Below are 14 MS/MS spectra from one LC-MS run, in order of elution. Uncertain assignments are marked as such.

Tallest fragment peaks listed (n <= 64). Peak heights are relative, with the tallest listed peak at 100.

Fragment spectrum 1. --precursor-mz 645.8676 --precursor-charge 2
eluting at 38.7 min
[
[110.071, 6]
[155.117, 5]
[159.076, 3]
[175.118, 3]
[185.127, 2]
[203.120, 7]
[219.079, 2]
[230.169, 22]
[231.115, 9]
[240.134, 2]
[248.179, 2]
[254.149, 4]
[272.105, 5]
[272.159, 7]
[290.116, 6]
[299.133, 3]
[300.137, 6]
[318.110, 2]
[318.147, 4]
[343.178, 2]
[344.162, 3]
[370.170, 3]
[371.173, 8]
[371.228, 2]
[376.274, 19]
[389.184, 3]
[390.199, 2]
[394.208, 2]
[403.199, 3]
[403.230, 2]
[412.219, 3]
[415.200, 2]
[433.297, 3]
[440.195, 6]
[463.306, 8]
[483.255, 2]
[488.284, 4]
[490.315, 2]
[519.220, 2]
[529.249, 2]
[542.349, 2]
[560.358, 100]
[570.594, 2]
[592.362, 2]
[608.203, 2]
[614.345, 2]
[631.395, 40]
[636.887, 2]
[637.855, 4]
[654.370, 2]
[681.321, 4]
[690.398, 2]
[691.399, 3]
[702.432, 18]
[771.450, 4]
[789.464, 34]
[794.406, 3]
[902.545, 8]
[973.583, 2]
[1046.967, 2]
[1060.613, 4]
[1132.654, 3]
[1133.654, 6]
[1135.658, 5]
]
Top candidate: VMSALSAAPSK(tmt)
Assignment confidence: 99%
Competing matches: none close
Modified residues: a TMT 6/10/11-plex tag on K11
Calculated monoisotopic mass: 1289.7216 Da
Bond coverage: 9 of 10
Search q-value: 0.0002
Order not shown by the fragments: V1-M2
Peak labels: internal SA at 159.076; internal AL at 185.127; a2 at 203.120; internal MS at 219.079; cleaved tag at 230.169; b2 at 231.115; internal AAP at 240.134; internal SAL-18 at 254.149; internal MSA-18 at 272.105; internal SAL at 272.159; internal MSA at 290.116; b3-18 at 300.137; b3 at 318.147; b4-18 at 371.173; y1 at 376.274; b4 at 389.184; internal MSAL at 403.199; y2 at 463.306; y3-18 at 542.349; y3 at 560.358; y4 at 631.395; y5 at 702.432; y6-18 at 771.450; y6 at 789.464; y7 at 902.545; y8 at 973.583; y9 at 1060.613

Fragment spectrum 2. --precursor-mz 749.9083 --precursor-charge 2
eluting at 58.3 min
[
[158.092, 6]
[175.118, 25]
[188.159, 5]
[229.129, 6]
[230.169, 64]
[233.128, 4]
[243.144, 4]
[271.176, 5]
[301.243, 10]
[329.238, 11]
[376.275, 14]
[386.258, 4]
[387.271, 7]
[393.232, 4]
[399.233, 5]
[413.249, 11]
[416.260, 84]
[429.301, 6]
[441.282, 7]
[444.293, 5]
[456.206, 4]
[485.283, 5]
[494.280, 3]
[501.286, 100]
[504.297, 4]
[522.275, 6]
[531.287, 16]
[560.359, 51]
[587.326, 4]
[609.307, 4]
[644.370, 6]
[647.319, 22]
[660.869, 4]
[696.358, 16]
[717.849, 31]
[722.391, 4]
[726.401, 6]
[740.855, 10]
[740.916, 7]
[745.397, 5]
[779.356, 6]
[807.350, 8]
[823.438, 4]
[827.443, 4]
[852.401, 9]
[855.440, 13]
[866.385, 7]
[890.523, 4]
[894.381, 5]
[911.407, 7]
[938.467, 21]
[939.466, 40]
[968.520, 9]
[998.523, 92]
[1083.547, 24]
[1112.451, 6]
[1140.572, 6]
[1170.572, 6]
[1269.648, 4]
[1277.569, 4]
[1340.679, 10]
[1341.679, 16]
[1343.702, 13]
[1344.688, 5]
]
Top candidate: (tmt)-VGDPQELN(deam)GIAR
Assignment confidence: 99%
Competing matches: none close
Modified residues: a TMT 6/10/11-plex tag on the N-terminus and deamidation on N8
Calculated monoisotopic mass: 1497.7990 Da
Bond coverage: 9 of 11
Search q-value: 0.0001
Species: Felis catus
Order not shown by the fragments: P4-Q5, I10-A11
Peak labels: y1-17 at 158.092; y1 at 175.118; y2-17 at 229.129; cleaved tag at 230.169; a1 at 301.243; b1 at 329.238; b2 at 386.258; y4-17 at 399.233; y4 at 416.260; b3 at 501.286; y5 at 531.287; y6 at 644.370; b5 at 726.401; a6 at 827.443; b6 at 855.440; b7 at 968.520; y9 at 998.523; b8 at 1083.547; b9 at 1140.572; y11 at 1170.572

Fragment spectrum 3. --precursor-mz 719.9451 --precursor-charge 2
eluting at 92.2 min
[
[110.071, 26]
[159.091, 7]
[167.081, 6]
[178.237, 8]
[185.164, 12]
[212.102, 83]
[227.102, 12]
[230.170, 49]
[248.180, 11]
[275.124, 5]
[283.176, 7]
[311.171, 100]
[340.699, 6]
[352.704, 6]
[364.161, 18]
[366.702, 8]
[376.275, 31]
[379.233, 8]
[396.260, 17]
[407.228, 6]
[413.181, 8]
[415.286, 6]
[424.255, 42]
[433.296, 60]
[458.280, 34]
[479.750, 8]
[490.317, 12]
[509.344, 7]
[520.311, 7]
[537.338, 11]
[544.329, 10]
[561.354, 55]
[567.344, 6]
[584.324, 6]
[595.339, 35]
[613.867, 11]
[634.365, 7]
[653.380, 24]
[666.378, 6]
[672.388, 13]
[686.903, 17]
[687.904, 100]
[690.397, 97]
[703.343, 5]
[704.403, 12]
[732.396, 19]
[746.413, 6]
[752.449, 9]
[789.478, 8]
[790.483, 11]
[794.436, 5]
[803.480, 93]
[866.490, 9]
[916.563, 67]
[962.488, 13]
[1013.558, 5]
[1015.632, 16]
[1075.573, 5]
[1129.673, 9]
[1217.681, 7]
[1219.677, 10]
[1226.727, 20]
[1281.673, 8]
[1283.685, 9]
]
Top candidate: IVPNVLLEQGK(tmt)
Assignment confidence: 99%
Competing matches: none close
Modified residues: a TMT 6/10/11-plex tag on K11
Calculated monoisotopic mass: 1437.8758 Da
Bond coverage: 9 of 10
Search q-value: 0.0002
Species: Felis catus
Order not shown by the fragments: I1-V2
Peak labels: a2 at 185.164; internal PN at 212.102; cleaved tag at 230.170; internal VPN at 311.171; y1 at 376.275; a4 at 396.260; b4-17 at 407.228; y2-18 at 415.286; b4 at 424.255; y2 at 433.296; internal PNVLL at 537.338; y3-17 at 544.329; y3 at 561.354; y9^2+ at 613.867; internal PNVLLE at 666.378; y4-18 at 672.388; y4 at 690.397; y5 at 803.480; y6 at 916.563; y7 at 1015.632; y8 at 1129.673; y9 at 1226.727

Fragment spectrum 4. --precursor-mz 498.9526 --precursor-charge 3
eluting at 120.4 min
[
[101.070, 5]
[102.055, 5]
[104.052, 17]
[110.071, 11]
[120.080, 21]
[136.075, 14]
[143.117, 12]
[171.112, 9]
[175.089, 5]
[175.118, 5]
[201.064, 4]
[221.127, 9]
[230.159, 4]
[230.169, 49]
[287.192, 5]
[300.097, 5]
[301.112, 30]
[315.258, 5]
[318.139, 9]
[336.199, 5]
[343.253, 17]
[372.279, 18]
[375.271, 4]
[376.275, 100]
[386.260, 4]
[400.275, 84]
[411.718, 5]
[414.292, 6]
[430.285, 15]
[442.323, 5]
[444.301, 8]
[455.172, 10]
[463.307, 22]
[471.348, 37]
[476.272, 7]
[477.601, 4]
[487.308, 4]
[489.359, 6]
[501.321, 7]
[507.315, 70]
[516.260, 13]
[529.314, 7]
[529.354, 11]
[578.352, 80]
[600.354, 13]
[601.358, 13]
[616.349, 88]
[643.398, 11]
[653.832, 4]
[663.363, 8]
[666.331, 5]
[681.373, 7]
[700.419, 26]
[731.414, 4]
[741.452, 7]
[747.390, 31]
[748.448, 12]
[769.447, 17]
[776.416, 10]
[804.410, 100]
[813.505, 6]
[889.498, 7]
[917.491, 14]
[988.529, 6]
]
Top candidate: (tmt)-ITGN(deam)MGLAMK(tmt)
Assignment confidence: 99%
Competing matches: none close
Modified residues: a TMT 6/10/11-plex tag on the N-terminus, deamidation on N4 and a TMT 6/10/11-plex tag on K10
Calculated monoisotopic mass: 1493.8352 Da
Bond coverage: 9 of 9
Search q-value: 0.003
Species: Felis catus
Order not shown by the fragments: none
Peak labels: imm(M) at 104.052; internal GL-28 at 143.117; internal GL at 171.112; cleaved tag at 230.169; a1 at 315.258; b1 at 343.253; y1 at 376.275; b2 at 444.301; b3 at 501.321; y2 at 507.315; y3 at 578.352; b4 at 616.349; b5 at 747.390; a6 at 776.416; b6 at 804.410; a7 at 889.498; b7 at 917.491; b8 at 988.529

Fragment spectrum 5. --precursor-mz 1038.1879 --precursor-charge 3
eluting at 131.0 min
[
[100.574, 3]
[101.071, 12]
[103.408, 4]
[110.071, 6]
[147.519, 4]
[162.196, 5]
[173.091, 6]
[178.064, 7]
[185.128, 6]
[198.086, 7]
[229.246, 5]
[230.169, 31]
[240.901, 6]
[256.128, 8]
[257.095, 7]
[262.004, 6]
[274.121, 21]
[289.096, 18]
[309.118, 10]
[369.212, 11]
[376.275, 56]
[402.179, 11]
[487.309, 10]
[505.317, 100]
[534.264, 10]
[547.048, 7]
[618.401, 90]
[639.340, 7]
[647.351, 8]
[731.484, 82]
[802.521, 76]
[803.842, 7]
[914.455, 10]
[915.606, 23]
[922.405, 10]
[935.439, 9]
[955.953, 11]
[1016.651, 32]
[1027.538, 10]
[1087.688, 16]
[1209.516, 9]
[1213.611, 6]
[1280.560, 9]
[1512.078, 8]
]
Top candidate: LC(cam)QPEGIHIC(cam)DGTEAENTATLALLEK(tmt)
Assignment confidence: 90%
Competing matches: none close
Modified residues: carbamidomethylation on C2, carbamidomethylation on C10 and a TMT 6/10/11-plex tag on K26
Calculated monoisotopic mass: 3111.5419 Da
Bond coverage: 11 of 25
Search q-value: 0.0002
Species: Felis catus
Order not shown by the fragments: L1-C2, P4-H8, I9-T18
Peak labels: imm(Q) at 101.071; imm(H) at 110.071; internal TA at 173.091; internal LA at 185.128; cleaved tag at 230.169; b2 at 274.121; internal C(cam)Q at 289.096; y1 at 376.275; b3 at 402.179; y2-18 at 487.309; y2 at 505.317; internal PEGIH at 534.264; y3 at 618.401; internal PEGIHI at 647.351; y4 at 731.484; y5 at 802.521; y6 at 915.606; b8 at 935.439; y7 at 1016.651; y8 at 1087.688

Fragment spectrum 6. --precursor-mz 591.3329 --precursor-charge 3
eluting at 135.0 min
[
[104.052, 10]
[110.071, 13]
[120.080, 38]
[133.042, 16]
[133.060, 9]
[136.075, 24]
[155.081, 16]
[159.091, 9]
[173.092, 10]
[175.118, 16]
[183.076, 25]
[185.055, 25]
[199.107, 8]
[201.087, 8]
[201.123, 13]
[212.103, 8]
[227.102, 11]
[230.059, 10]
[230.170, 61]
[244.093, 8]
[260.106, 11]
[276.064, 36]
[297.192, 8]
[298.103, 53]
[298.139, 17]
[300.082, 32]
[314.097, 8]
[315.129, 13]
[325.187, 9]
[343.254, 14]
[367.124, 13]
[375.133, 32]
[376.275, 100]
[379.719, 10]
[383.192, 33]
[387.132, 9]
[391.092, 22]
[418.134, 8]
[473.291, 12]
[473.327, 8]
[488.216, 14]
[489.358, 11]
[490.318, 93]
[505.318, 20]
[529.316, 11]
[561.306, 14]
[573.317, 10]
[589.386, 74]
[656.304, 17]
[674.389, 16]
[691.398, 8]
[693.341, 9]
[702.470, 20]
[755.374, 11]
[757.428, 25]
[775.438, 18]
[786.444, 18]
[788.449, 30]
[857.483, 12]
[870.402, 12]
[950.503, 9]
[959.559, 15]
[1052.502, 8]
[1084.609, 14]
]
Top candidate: MQDLPAVDLSLVNK(tmt)
Assignment confidence: 99%
Competing matches: none close
Modified residues: a TMT 6/10/11-plex tag on K14
Calculated monoisotopic mass: 1770.9753 Da
Bond coverage: 10 of 13
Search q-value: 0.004
Species: Felis catus
Order not shown by the fragments: M1-Q2, P5-A6, L9-S10
Peak labels: imm(M) at 104.052; cleaved tag at 230.170; b2 at 260.106; b3 at 375.133; y1 at 376.275; internal PAVD at 383.192; y2-17 at 473.291; b4 at 488.216; y2 at 490.318; y3 at 589.386; b6 at 656.304; y4 at 702.470; b7 at 755.374; b8 at 870.402; b10-18 at 1052.502

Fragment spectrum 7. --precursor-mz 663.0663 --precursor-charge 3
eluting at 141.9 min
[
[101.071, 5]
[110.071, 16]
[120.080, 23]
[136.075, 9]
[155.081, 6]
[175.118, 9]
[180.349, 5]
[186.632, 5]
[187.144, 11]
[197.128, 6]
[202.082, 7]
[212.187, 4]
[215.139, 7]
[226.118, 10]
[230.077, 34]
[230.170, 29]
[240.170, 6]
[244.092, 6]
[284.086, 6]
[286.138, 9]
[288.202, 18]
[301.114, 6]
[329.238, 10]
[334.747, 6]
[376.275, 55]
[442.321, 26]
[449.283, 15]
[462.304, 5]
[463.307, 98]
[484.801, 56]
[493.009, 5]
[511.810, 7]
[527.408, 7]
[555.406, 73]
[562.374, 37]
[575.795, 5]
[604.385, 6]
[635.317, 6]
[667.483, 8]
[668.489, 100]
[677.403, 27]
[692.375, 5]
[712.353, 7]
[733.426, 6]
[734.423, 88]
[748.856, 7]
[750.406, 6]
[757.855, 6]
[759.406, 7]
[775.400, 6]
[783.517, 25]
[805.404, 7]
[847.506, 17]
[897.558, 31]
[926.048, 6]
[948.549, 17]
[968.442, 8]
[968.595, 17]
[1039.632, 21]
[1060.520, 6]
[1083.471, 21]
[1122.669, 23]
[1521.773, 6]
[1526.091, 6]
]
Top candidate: (tmt)-VLLIN(deam)NAATLGDVSK(tmt)
Assignment confidence: 98%
Competing matches: none close
Modified residues: a TMT 6/10/11-plex tag on the N-terminus, deamidation on N5 and a TMT 6/10/11-plex tag on K15
Calculated monoisotopic mass: 1986.1767 Da
Bond coverage: 14 of 14
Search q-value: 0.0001
Species: Felis catus
Order not shown by the fragments: none
Peak labels: internal TL-28 at 187.144; internal TL-18 at 197.128; internal N(deam)N-28 at 202.082; internal TL at 215.139; internal N(deam)N at 230.077; cleaved tag at 230.170; internal LGD at 286.138; internal N(deam)NA at 301.114; b1 at 329.238; y1 at 376.275; b2 at 442.321; y2 at 463.307; a3 at 527.408; b3 at 555.406; y3 at 562.374; b4 at 668.489; y4 at 677.403; y5 at 734.423; b5 at 783.517; y6 at 847.506; b6 at 897.558; y7 at 948.549; b7 at 968.595; b8 at 1039.632; b9-18 at 1122.669

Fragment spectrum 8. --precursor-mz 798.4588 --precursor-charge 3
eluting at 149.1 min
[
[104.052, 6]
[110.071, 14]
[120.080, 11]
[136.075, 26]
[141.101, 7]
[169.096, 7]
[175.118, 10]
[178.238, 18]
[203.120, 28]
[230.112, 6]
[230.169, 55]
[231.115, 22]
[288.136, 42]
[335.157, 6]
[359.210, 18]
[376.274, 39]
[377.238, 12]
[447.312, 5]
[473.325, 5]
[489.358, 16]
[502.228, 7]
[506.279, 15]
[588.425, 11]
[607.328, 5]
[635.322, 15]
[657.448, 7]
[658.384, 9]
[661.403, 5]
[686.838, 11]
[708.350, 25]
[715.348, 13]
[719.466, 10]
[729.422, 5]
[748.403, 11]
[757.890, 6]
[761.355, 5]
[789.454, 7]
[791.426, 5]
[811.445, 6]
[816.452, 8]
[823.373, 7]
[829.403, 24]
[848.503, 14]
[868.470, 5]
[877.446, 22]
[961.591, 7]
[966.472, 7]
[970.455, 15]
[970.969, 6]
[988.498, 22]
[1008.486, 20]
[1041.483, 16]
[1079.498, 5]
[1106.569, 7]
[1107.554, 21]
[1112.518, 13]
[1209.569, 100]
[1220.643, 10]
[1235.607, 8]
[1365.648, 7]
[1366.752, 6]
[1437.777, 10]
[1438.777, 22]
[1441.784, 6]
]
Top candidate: (tmt)-LPK(tmt)MVGVPAAFDMMLTGR isolated at M+1
Assignment confidence: 90%
Competing matches: none close
Modified residues: a TMT 6/10/11-plex tag on the N-terminus and a TMT 6/10/11-plex tag on K3
Calculated monoisotopic mass: 2391.3246 Da
Bond coverage: 7 of 17
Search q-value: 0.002
Species: Felis catus
Order not shown by the fragments: L1-V5, G6-V7, A10-F11, M13-G17
Peak labels: imm(M) at 104.052; imm(F) at 120.080; y1 at 175.118; cleaved tag at 230.169; internal MVG at 288.136; internal PAAFD at 502.228; y6 at 708.350; y7 at 823.373; y9 at 1041.483; y10 at 1112.518; y11 at 1209.569; y13 at 1365.648

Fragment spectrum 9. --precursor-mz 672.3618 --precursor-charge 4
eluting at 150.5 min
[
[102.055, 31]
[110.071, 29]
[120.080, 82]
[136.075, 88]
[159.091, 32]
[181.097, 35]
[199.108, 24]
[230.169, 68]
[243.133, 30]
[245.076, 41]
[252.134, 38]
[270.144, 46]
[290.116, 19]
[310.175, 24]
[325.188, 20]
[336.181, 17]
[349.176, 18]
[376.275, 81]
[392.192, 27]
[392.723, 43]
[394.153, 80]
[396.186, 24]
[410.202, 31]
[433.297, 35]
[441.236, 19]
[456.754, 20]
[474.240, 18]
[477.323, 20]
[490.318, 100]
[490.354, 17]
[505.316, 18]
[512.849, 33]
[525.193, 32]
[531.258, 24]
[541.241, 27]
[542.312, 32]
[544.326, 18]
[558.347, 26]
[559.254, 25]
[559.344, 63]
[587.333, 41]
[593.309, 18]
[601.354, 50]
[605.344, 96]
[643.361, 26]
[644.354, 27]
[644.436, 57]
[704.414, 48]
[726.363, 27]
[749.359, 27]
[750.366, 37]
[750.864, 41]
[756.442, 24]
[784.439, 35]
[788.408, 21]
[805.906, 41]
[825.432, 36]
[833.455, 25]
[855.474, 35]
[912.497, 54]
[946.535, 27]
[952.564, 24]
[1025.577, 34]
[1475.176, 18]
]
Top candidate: (tmt)-GSPAELAGLEDEDIIIEVN(deam)GGK(tmt) isolated at M+1
Assignment confidence: 90%
Competing matches: none close
Modified residues: a TMT 6/10/11-plex tag on the N-terminus, deamidation on N19 and a TMT 6/10/11-plex tag on K22
Calculated monoisotopic mass: 2684.4162 Da
Bond coverage: 12 of 21
Species: Felis catus
Order not shown by the fragments: G1-A4, E5-L6, E10-I15
Peak labels: imm(E) at 102.055; cleaved tag at 230.169; y1 at 376.275; y2 at 433.297; y3 at 490.318; b4 at 542.312; y4-18 at 587.333; y4 at 605.344; y5 at 704.414; a6 at 756.442; b6 at 784.439; y6 at 833.455; b7 at 855.474; b8 at 912.497; y7 at 946.535; b9 at 1025.577

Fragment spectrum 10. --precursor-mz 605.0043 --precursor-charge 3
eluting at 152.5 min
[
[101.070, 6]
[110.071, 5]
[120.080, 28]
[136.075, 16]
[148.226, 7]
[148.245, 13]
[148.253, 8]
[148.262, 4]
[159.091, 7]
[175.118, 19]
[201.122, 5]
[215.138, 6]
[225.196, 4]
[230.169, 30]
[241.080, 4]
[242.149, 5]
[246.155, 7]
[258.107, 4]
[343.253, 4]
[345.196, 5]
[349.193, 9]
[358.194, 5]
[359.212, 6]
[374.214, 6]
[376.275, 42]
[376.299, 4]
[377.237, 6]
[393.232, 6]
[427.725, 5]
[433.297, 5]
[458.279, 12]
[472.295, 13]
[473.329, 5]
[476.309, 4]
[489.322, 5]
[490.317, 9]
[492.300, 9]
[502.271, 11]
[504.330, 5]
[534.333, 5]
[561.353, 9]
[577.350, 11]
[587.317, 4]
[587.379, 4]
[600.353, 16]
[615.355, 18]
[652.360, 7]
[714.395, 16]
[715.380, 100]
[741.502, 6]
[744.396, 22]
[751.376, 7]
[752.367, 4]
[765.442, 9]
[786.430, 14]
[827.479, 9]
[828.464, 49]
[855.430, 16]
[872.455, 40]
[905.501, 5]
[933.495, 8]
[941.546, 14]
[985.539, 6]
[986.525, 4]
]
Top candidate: (tmt)-ELQN(deam)LIQELQQAR
Assignment confidence: 99%
Competing matches: none close
Modified residues: a TMT 6/10/11-plex tag on the N-terminus and deamidation on N4
Calculated monoisotopic mass: 1811.9944 Da
Bond coverage: 12 of 12
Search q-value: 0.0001
Species: Felis catus
Order not shown by the fragments: none
Peak labels: imm(Q) at 101.070; y1 at 175.118; cleaved tag at 230.169; internal LQ at 242.149; y2 at 246.155; internal QE at 258.107; b1 at 359.212; y3 at 374.214; y7-18^2+ at 427.725; b2 at 472.295; y4 at 502.271; b3 at 600.353; y5 at 615.355; b4 at 715.380; y6 at 744.396; b5 at 828.464; y7-17 at 855.430; y7 at 872.455; b6 at 941.546; y8 at 985.539

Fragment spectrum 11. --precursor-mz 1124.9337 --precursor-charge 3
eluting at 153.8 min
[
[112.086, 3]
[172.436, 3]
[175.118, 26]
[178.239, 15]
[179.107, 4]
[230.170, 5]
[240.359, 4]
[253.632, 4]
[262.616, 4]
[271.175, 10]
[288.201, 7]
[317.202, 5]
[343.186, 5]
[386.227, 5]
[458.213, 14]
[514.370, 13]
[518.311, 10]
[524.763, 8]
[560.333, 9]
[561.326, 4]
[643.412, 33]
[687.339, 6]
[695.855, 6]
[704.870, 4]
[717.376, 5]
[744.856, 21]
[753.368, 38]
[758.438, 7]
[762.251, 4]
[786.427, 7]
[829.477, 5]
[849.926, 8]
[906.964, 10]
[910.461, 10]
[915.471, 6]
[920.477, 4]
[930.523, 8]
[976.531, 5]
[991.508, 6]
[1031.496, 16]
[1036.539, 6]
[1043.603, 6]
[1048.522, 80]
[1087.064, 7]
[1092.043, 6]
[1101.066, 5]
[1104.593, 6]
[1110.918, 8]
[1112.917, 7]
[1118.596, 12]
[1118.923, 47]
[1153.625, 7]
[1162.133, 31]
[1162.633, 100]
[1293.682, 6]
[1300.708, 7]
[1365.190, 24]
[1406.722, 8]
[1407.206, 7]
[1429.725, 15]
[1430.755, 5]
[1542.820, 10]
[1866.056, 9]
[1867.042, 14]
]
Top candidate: (tmt)-SSRPEFDWRDPLLLEEQLTADEILIR isolated at M+2
Assignment confidence: 99%
Competing matches: none close
Modified residues: a TMT 6/10/11-plex tag on the N-terminus
Calculated monoisotopic mass: 3369.7772 Da
Bond coverage: 16 of 25
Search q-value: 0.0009
Species: Felis catus
Order not shown by the fragments: S2-R3, P4-E5, F6-D7, W8-R9, P11-L13, L14-E15, E16-Q17
Peak labels: imm(R-17) at 112.086; y1 at 175.118; cleaved tag at 230.170; y2-17 at 271.175; y2 at 288.201; b1 at 317.202; internal WR at 343.186; internal DWR at 458.213; y4 at 514.370; b7^2+ at 524.763; b3 at 560.333; y5 at 643.412; b9-17^2+ at 687.339; b9^2+ at 695.855; b10-17^2+ at 744.856; b10^2+ at 753.368; y6 at 758.438; b5 at 786.427; y7 at 829.477; b12-17^2+ at 849.926; y8 at 930.523; b7-17 at 1031.496; y9 at 1043.603; b7 at 1048.522; b16-17^2+ at 1092.043; precursor-17^3+ at 1118.596; precursor-17^3+ M+1 at 1118.923; y19-17^2+ at 1153.625; y19^2+ at 1162.133; y19^2+ M+1 at 1162.633; y11 at 1300.708; y13 at 1542.820; y16 at 1866.056

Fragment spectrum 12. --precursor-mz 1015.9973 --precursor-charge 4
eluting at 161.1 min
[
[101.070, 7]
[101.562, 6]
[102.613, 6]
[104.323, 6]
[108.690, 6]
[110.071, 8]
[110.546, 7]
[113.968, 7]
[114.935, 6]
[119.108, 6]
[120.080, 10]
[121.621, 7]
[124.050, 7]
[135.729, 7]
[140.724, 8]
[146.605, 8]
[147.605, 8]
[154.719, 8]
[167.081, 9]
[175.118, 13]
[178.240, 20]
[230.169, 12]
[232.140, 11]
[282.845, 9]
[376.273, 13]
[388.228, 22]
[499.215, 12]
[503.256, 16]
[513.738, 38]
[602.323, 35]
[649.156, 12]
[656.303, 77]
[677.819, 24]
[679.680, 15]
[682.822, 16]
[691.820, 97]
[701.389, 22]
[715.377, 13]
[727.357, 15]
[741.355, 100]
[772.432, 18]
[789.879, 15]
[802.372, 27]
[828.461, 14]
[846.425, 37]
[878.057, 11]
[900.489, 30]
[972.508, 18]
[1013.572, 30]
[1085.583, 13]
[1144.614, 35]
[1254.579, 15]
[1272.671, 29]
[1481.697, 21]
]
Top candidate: (tmt)-QAEEDSHLDGAVPIPAASGN(deam)GADDLQQMIQAVVDNVR
Assignment confidence: 85%
Competing matches: (tmt)-QAEEDSHLDGAVPIPAASGNGADDLQ(deam)QMIQAVVDNVR [5%]
Modified residues: a TMT 6/10/11-plex tag on the N-terminus and deamidation on N20
Calculated monoisotopic mass: 4059.9647 Da
Bond coverage: 18 of 36
Species: Felis catus
Order not shown by the fragments: Q1-D5, S6-H7, L8-D9, P15-Q26, N35-V36
Peak labels (best match): imm(Q) at 101.070; imm(H) at 110.071; y1 at 175.118; cleaved tag at 230.169; y3 at 388.228; internal PAASGN(deam) at 499.215; y4 at 503.256; b7^2+ at 513.738; y5 at 602.323; b10^2+ at 656.303; b11-18^2+ at 682.822; b11^2+ at 691.820; y6 at 701.389; b12^2+ at 741.355; y7 at 772.432; b13^2+ at 789.879; b5 at 802.372; b14^2+ at 846.425; y8 at 900.489; y9 at 1013.572; y10 at 1144.614; b9 at 1254.579; y11 at 1272.671; b12 at 1481.697

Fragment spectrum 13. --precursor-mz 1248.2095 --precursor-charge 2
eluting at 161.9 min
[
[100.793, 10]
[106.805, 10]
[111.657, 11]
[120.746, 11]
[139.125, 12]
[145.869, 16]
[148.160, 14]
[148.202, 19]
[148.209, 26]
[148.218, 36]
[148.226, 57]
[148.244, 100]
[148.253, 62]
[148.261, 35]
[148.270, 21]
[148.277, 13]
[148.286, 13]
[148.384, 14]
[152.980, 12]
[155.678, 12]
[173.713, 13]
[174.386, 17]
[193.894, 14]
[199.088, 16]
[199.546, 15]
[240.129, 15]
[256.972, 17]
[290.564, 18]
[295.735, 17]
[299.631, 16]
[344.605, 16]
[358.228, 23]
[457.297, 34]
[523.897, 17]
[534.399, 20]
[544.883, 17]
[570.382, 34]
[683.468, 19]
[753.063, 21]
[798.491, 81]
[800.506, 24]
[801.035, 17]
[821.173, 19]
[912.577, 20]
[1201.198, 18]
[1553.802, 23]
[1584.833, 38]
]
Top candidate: (tmt)-GAVLLDLPETSLAGVANQLLDR isolated at M+1
Assignment confidence: 60%
Competing matches: none close
Peak labels: b2 at 358.228; b3 at 457.297; b4 at 570.382; b5 at 683.468; b6 at 798.491

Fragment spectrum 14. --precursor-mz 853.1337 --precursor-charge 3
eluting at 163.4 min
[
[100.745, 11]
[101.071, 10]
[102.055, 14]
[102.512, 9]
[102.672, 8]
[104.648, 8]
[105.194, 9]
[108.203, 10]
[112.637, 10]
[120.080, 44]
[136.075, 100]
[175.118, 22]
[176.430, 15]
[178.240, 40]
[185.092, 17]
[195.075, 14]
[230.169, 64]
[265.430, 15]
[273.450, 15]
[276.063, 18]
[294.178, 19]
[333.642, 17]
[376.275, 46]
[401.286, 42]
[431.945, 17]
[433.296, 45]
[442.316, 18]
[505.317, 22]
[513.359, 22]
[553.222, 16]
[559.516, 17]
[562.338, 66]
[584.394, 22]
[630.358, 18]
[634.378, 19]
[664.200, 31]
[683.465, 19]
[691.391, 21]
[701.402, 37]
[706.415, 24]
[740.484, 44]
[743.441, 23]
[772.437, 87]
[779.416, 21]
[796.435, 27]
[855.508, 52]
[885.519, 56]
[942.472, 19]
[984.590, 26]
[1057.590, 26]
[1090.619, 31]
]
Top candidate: (tmt)-VDASVALVC(cam)DLQNTVINN(deam)LIR
Assignment confidence: 85%
Competing matches: none close
Modified residues: a TMT 6/10/11-plex tag on the N-terminus, carbamidomethylation on C9 and deamidation on N18
Calculated monoisotopic mass: 2556.3784 Da
Bond coverage: 9 of 20
Species: Felis catus
Order not shown by the fragments: V1-V5, C9-Q12, N13-V15, N17-N18
Peak labels: imm(Q) at 101.071; y1 at 175.118; cleaved tag at 230.169; y3 at 401.286; y5 at 630.358; b5 at 701.402; y6 at 743.441; b6 at 772.437; b7 at 885.519; b8 at 984.590; y9 at 1057.590

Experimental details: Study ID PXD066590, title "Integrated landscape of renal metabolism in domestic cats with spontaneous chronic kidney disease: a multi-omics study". Sample species: Felis catus. enzyme=trypsin. Instrument for these spectra: Orbitrap Fusion Lumos.